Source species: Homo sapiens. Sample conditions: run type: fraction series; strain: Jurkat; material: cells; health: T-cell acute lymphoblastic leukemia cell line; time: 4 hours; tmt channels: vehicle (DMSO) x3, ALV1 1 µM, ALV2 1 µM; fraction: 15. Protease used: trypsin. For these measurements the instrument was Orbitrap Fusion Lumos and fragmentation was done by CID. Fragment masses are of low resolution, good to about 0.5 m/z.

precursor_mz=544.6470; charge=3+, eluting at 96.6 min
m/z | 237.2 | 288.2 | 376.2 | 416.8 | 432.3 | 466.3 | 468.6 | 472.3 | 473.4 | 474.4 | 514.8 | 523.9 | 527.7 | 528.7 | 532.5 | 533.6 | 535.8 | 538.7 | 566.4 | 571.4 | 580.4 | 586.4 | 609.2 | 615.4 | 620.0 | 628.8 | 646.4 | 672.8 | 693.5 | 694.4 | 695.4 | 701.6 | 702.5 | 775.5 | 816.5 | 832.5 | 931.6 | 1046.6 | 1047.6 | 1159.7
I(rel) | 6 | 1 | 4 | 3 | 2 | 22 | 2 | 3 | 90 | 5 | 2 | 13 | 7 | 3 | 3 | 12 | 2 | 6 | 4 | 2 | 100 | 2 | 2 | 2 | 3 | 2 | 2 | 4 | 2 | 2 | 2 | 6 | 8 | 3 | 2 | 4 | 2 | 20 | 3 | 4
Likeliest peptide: (tmt)-SDITEGVDIPK(tmt)
Match confidence: 99%
Modifications: a TMT 6/10/11-plex tag on the N-terminus and a TMT 6/10/11-plex tag on K11
Formula: C66[13C]8H124N14[15N]2O24
Calculated mass: 1630.9183 Da
Error: +0.5 ppm
Bond coverage: 8 of 10
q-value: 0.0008
Protein match: Integrator complex subunit 12 (INTS12, Q96CB8)
Residues: 106-116
Precursor neutral mass: 1630.919 Da
Order not fixed by the main ion series: S1-D2, I3-T4
Interpreted peaks: y1 (376.2), y2 (473.4), y2²⁺ (237.2), y3 (586.4), y4 (701.6), b2 (432.3), b4 (646.4), b5 (775.5), b6 (832.5), b6²⁺ (416.8), b7 (931.6), b7²⁺ (466.3), b8 (1046.6), b8²⁺ (523.9), b9 (1159.7), b9²⁺ (580.4), b10-H2O²⁺ (620.0), precursor-H2O³⁺ (538.7), y2+i (474.4), b8+i (1047.6)